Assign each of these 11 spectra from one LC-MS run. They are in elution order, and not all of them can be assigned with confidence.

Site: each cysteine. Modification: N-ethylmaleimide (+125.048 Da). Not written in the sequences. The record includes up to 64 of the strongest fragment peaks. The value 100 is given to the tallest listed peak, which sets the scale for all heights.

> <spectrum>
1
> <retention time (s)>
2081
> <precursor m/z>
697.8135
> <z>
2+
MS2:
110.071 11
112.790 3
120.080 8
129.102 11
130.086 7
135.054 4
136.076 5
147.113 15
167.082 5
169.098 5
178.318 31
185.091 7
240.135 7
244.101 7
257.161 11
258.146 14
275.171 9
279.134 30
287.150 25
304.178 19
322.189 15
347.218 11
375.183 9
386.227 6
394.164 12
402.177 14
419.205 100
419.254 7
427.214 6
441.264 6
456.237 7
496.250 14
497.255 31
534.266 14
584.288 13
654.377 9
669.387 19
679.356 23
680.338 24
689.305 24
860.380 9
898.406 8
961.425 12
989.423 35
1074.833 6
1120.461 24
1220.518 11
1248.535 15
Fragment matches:
ion	m/z
b(9)	989.423
precursor-NH3(2+)	689.305
b(10)	1120.461
y(1)	147.113
b(11)	1248.535
y(2)-NH3	258.146
a(9)	961.425
y(2)-H2O	257.161
y(1)-H2O	129.102
y(2)	275.171
b(3)	375.183
b(8)	860.380
y(1)-NH3	130.086
Best hit: MSRPGAMEEMQK
Certainty: good, 90%
Calculated mass: 1393.6152 Da

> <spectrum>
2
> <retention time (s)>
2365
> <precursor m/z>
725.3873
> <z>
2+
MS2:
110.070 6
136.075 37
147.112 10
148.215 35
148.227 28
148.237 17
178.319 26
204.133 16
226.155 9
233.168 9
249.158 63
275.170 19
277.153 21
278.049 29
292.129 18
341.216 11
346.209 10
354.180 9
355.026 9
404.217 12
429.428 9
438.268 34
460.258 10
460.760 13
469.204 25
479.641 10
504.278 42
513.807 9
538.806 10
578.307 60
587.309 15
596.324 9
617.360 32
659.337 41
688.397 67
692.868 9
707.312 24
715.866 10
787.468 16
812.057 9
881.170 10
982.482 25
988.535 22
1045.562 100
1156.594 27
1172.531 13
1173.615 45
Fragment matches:
ion	m/z
y(12)	1045.562
y(8)	688.397
a(2)	249.158
y(13)-H2O(2+)	578.307
y(13)	1173.615
y(6)	504.278
Imm-Y	136.075
y(7)	617.360
y(13)-NH3	1156.594
y(11)	988.535
b(2)	277.153
y(3)	275.170
int. YQ	292.129
y(9)	787.468
y(2)	204.133
y(13)(2+)	587.309
int. VALG	341.216
y(4)	346.209
y(1)	147.112
Best hit: LYQGSNVALGTAAGK
Certainty: firm, 99%
Calculated mass: 1448.7623 Da

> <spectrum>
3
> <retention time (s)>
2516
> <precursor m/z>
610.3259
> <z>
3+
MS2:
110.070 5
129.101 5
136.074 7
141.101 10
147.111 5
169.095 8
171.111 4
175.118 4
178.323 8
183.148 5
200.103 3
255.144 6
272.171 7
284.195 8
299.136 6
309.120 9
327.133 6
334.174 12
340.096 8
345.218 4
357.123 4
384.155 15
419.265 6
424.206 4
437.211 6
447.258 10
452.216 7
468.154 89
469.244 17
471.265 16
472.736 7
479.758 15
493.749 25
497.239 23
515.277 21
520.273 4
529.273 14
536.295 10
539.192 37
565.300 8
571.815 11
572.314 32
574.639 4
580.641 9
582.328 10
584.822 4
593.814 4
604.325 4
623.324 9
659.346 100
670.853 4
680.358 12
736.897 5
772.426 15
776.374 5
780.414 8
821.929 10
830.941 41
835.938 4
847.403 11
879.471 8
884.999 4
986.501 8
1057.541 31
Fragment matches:
ion	m/z
y(6)	659.346
y(15)(2+)	830.941
y(5)	572.314
b(10)	1057.541
y(4)	471.265
y(7)	772.426
b(10)(2+)	529.273
y(12)(2+)	680.358
b(8)	847.403
a(2)	141.101
y(15)-H2O(2+)	821.929
b(6)	623.324
y(14)(2+)	780.414
b(2)	169.095
y(16)(2+)	879.471
y(2)	272.171
b(9)(2+)	472.736
y(2)-NH3	255.144
Imm-H	110.070
y(13)(2+)	736.897
b(10)-H2O(2+)	520.273
b(8)(2+)	424.206
precursor-H2O(3+)	604.325
b(13)-H2O(2+)	670.853
y(1)	175.118
int. AQ	200.103
Best hit: APTSLH[+15.9949]SHPLLSTAQPR
Certainty: tentative, 45%
Could also be: APTSLHSH[+15.9949]PLLSTAQPR (speculative, 30%)
Same sequence; the site is what is uncertain.

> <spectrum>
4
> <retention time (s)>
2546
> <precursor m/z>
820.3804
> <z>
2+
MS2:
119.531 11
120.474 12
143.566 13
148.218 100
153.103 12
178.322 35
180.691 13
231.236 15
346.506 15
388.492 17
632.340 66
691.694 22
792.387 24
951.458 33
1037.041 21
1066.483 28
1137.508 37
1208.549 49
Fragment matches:
ion	m/z
y(6)	632.340
y(12)	1208.549
y(11)	1137.508
y(9)	951.458
y(10)	1066.483
Best hit: TGTTAAAN[+0.9840]GFDPSSVSR
Certainty: good, 90%
Calculated mass: 1638.7485 Da

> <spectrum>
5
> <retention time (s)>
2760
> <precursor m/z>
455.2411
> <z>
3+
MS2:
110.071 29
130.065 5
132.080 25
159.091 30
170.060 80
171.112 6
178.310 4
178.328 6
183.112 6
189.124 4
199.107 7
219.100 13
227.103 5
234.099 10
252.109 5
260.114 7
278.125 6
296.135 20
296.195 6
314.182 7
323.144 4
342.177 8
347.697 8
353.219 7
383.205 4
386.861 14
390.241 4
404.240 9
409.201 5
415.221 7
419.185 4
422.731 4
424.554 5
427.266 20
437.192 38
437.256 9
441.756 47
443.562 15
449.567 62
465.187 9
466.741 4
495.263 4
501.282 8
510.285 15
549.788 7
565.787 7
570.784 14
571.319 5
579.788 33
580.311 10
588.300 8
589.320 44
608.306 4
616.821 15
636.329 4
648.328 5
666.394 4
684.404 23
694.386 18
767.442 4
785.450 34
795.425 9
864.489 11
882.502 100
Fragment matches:
ion	m/z
y(8)	882.502
precursor-NH3(3+)	449.567
y(8)(2+)	441.756
y(11)(2+)	589.320
y(7)	785.450
b(10)-NH3(2+)	579.788
Imm-W	159.091
Imm-H	110.071
y(6)	684.404
int. GTH	296.135
int. PTLRPE	694.386
y(9)(2+)	510.285
y(8)-H2O	864.489
y(11)-H2O(2+)	580.311
b(10)(2+)	588.300
y(9)-H2O(2+)	501.282
y(4)	415.221
int. PT	199.107
y(2)-H2O	171.112
int. GTH-H2O	278.125
y(5)	571.319
int. PE	227.103
b(8)-NH3(2+)	466.741
y(7)-H2O	767.442
int. RPE	383.205
y(2)	189.124
y(6)-H2O	666.394
b(11)-NH3(2+)	636.329
Best hit: WGTHPTLRPEIG
Certainty: firm, 99%
Calculated mass: 1362.7044 Da

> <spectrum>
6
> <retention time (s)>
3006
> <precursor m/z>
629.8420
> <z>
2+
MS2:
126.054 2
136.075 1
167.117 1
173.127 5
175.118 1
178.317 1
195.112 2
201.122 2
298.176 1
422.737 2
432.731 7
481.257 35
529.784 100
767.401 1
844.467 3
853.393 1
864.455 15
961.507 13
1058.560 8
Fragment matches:
ion	m/z
y(10)(2+)	529.784
y(9)(2+)	481.257
y(8)	864.455
y(9)	961.507
y(10)	1058.560
y(8)(2+)	432.731
a(2)	173.127
b(2)	201.122
int. PP	195.112
y(7)	767.401
y(1)	175.118
int. PP-CO	167.117
Imm-Y	136.075
b(3)	298.176
Best hit: SLPPPSTLAGYR
Certainty: good, 90%
Calculated mass: 1257.6717 Da

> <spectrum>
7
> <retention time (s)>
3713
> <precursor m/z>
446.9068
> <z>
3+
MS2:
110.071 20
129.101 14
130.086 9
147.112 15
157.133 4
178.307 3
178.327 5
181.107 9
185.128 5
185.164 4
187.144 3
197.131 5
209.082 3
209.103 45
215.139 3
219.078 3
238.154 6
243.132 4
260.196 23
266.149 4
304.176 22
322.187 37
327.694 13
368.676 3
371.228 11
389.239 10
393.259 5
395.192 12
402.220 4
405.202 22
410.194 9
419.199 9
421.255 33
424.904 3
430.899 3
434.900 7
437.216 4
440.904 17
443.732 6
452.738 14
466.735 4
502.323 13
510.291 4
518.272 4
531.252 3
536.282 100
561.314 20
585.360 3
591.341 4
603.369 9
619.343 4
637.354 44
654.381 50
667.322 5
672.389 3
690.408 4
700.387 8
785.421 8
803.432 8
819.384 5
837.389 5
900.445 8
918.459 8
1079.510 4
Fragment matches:
ion	m/z
b(5)	536.282
y(6)-H2O	654.381
b(2)	209.103
b(3)	322.187
b(4)	421.255
y(2)	260.196
b(3)-H2O	304.176
Imm-H	110.071
precursor-H2O(3+)	440.904
y(1)	147.112
y(1)-H2O	129.101
y(6)-H2O(2+)	327.694
y(4)	502.323
y(3)-H2O	371.228
y(3)	389.239
y(1)-NH3	130.086
y(5)	603.369
b(8)-H2O(2+)	410.194
b(8)(2+)	419.199
a(2)	181.107
y(7)	803.432
y(7)-H2O	785.421
y(8)	918.459
y(8)-H2O	900.445
b(8)	837.389
b(6)	667.322
a(4)	393.259
int. AL	185.128
b(8)-H2O	819.384
int. AL-CO	157.133
b(5)-H2O	518.272
b(10)	1079.510
int. IE	243.132
b(9)-H2O(2+)	466.735
y(7)(2+)	402.220
y(5)-H2O	585.360
int. TI-CO	187.144
y(6)	672.389
b(10)-H2O(2+)	531.252
b(7)(2+)	368.676
int. TI	215.139
Best hit: HALVDMS[-18.0106]TIELK
Certainty: good, 85%
Calculated mass: 1337.7013 Da

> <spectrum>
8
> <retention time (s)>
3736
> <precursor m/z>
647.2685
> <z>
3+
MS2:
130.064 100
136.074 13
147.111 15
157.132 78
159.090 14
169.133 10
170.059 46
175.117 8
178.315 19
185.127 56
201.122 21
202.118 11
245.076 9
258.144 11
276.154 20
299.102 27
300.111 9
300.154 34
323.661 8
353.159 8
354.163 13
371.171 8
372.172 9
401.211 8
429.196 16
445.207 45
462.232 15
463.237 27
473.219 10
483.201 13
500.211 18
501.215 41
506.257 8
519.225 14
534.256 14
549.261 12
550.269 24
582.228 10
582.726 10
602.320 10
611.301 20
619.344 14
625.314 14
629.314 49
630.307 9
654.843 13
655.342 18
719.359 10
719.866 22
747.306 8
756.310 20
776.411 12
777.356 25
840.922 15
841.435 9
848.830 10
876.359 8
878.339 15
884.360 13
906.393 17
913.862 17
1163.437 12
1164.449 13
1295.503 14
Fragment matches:
ion	m/z
a(2)	157.132
b(2)	185.127
y(3)-NH3	445.207
b(3)	300.154
y(6)	777.356
y(2)	276.154
y(12)(2+)	756.310
int. PSWE	500.211
y(7)	906.393
y(15)(2+)	913.862
b(4)	429.196
y(14)(2+)	878.339
y(1)	147.111
y(3)	462.232
Imm-W	159.090
b(6)	625.314
b(10)+i	1164.449
y(4)	549.261
b(10)	1163.437
y(2)-H2O	258.144
y(5)(2+)	323.661
y(12)-H2O(2+)	747.306
int. PSW	371.171
int. PSW-H2O	353.159
Best hit: LADEPVVEQEMPSWEK with an iron(III) ion in place of three protons (+52.911 Da); the site is not settled
Certainty: good, 90%

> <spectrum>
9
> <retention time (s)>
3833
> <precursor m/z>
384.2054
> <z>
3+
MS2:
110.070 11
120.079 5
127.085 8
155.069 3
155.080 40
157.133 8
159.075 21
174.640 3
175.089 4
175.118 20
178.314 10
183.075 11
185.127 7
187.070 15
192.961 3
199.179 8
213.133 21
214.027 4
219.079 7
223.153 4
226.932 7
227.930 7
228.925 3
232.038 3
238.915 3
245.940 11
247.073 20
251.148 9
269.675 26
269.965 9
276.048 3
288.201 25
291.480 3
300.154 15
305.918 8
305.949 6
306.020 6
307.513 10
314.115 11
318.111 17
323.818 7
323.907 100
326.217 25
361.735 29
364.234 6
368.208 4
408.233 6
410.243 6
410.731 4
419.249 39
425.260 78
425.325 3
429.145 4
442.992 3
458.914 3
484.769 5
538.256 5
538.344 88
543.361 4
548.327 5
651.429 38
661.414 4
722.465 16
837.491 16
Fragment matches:
ion	m/z
y(4)	538.344
y(3)	425.260
a(2)	155.080
y(7)(2+)	419.249
y(5)	651.429
y(6)(2+)	361.735
y(4)(2+)	269.675
y(5)(2+)	326.217
y(2)	288.201
y(3)(2+)	213.133
int. DA-CO	159.075
y(1)	175.118
int. MD	247.073
int. AMD	318.111
y(6)	722.465
y(7)	837.491
int. DAL	300.154
int. DA	187.070
b(2)	183.075
Imm-H	110.070
b(3)	314.115
int. LH	251.148
int. AL-CO	157.133
int. MD-CO	219.079
int. AL	185.127
y(7)-H2O(2+)	410.243
y(3)-NH3	408.233
int. LLH	364.234
y(8)(2+)	484.769
b(4)	429.145
int. LH-CO	223.153
y(7)-NH3(2+)	410.731
Best hit: [-18.0106]-EAMDALLHLR
Certainty: fair, 75%

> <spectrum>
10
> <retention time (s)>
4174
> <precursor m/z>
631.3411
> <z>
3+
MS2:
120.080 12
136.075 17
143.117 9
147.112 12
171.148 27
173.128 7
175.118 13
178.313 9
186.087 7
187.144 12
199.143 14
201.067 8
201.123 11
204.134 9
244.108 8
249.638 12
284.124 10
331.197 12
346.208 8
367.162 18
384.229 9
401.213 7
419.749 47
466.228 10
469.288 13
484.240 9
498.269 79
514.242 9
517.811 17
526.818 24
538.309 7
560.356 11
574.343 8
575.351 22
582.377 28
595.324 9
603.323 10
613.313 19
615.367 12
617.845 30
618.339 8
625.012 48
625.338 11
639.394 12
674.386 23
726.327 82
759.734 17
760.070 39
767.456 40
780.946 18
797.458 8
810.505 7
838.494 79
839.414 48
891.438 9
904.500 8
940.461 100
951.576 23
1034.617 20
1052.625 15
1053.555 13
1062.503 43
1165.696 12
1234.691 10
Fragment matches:
ion	m/z
y(7)	940.461
y(5)	726.327
b(8)	838.494
y(4)	498.269
precursor-H2O(3+)	625.012
y(6)	839.414
b(8)(2+)	419.749
b(7)	767.456
b(5)	582.377
b(10)(2+)	526.818
b(9)	951.576
b(10)-H2O	1034.617
b(10)-H2O(2+)	517.811
b(10)	1052.625
y(8)	1053.555
y(1)	175.118
b(4)	469.288
b(6)	639.394
b(11)	1165.696
y(4)(2+)	249.638
precursor-NH3(3+)	625.338
b(7)(2+)	384.229
int. GQ	186.087
y(3)	401.213
Best hit: RLQALGQALTLCPPER with an M+1 precursor
Certainty: good, 90%
Calculated mass: 1890.0146 Da

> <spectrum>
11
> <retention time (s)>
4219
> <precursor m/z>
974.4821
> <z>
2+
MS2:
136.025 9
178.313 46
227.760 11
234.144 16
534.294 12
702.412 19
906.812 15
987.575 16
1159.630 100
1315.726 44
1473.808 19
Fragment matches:
ion	m/z
y(11)	1159.630
y(13)	1315.726
y(15)	1473.808
y(6)	702.412
y(9)	987.575
y(2)	234.144
Best hit: GSTNN[+0.9840]GTGVGDSVVNQLLSK
Certainty: fair, 70%
Could also be: GSTN[+0.9840]NGTGVGDSVVNQLLSK (speculative, 15%)

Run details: Species in the dataset: Yarrowia lipolytica and Rhodotorula toruloides. Recorded for this sample: strain: IFO0880; material: cells; method: label-free data-dependent acquisition, Orbitrap Fusion Lumos. Protease: trypsin. Fragmentation | HCD.